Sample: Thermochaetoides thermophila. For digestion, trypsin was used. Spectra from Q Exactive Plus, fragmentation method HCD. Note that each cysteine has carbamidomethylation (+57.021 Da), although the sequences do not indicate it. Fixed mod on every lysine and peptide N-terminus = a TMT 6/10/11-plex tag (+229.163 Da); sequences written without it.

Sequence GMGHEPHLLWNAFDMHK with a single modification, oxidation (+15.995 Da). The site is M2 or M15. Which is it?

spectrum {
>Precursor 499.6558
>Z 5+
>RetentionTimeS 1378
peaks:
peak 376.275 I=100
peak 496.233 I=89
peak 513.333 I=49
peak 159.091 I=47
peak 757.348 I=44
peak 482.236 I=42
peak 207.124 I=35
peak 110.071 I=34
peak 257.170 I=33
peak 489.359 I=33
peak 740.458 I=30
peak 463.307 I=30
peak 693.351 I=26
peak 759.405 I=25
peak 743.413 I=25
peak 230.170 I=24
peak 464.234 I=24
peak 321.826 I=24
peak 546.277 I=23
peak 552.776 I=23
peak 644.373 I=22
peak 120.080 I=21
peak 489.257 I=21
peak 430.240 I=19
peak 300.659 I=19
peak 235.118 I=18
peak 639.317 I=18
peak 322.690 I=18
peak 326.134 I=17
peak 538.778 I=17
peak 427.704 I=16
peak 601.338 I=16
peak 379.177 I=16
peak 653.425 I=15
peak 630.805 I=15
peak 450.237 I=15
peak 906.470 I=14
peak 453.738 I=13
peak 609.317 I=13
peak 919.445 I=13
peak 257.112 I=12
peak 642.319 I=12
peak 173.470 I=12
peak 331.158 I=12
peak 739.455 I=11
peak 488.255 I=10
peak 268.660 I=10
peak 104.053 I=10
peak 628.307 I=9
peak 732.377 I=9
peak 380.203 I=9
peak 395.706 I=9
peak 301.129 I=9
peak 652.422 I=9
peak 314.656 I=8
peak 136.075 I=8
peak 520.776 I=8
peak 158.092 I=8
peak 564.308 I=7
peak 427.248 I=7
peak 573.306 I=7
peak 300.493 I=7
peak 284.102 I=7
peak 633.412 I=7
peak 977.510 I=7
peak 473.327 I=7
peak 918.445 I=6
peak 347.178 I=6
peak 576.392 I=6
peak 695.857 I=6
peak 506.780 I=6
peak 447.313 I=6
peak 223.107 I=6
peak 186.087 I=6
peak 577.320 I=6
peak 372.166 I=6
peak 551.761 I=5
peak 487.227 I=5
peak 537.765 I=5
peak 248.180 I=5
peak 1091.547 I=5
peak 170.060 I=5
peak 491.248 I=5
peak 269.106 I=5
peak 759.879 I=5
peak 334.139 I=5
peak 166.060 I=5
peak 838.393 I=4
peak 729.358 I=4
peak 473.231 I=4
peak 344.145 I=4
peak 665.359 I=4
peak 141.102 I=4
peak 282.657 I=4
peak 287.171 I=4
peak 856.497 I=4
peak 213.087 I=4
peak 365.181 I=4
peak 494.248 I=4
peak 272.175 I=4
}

Localization to M2 is in line with b7 2+ at 496.233, b5 at 757.348 and y4 at 759.405; localization to M15 is not. The residue carrying it is M2: GM[Oxidation]GHEPHLLWNAFDMHK.

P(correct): 99%
Peak labels: 104.053 immonium M, 110.071 immonium H, 120.080 immonium F, 158.092 int(NA-CO), 159.091 immonium W, 186.087 int(NA), 207.124 int(PH-CO), 230.170 tag ion, 235.118 int(PH), 257.170 y2 2+, 269.106 int(MH), 301.129 int(WN), 314.656 b4 2+, 322.690 y3 2+, 331.158 b7 3+, 334.139 int(AFD), 372.166 int(WNA), 376.275 y1, 379.177 b5 2+, 380.203 y4 2+, 427.248 b3-CH4SO, 427.704 b6 2+, 453.738 y5 2+, 487.227 b7-H2O 2+, 489.257 y6 2+, 491.248 b3, 496.233 b7 2+, 513.333 y2, 537.765 y7-NH3 2+, 546.277 y7 2+, 552.776 b8 2+, 564.308 b4-CH4SO, 609.317 b9 2+, 628.307 b4, 630.805 y8-NH3 2+, 639.317 y8 2+, 644.373 y3, 693.351 b10-H2O 2+, 695.857 y9 2+, 729.358 a5, 757.348 b5, 759.405 y4, 906.470 y5, 977.510 y6, 1091.547 y7
Apparently also in the isolation window: EEIMEGLSK [z=3] - 463.307 y2, 488.255 b2, 576.392 y3, 601.338 b3, 633.412 y4, 732.377 b4, 918.445 b6